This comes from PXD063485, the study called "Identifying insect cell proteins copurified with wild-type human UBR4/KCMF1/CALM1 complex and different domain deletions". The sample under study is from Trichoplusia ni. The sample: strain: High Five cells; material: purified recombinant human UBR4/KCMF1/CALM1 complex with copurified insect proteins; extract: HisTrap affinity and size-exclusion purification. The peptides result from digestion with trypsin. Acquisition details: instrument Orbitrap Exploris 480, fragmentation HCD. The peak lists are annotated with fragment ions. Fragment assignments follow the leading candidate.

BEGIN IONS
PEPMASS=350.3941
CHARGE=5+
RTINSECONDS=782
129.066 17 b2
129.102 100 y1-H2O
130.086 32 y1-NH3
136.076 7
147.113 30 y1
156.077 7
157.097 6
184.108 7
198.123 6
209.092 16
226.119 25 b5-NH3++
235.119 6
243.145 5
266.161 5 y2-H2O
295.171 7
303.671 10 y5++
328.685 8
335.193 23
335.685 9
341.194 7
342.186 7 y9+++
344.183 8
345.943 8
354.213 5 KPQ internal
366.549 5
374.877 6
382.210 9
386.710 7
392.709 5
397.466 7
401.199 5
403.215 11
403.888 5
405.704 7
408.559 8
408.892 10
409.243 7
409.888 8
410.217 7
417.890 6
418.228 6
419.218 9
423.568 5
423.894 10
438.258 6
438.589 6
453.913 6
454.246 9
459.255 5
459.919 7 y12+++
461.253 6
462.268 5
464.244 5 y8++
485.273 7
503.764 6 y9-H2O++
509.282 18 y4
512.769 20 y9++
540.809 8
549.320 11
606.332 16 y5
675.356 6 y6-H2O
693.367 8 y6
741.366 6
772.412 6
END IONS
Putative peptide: GANKPQKPPHSPPQHK
Reliability: very high
Next best: none in contention
Mods: none; Share of listed intensity explained: 47%; Source protein: Protein PRRC2C-like (LOC113493000, A0A7E5VE28); Position in protein: 1938-1953; Protein's organism: Trichoplusia ni; Order not shown by the fragments: G1-A2, N3-K4, P5-K7, P9-H10, P13-H15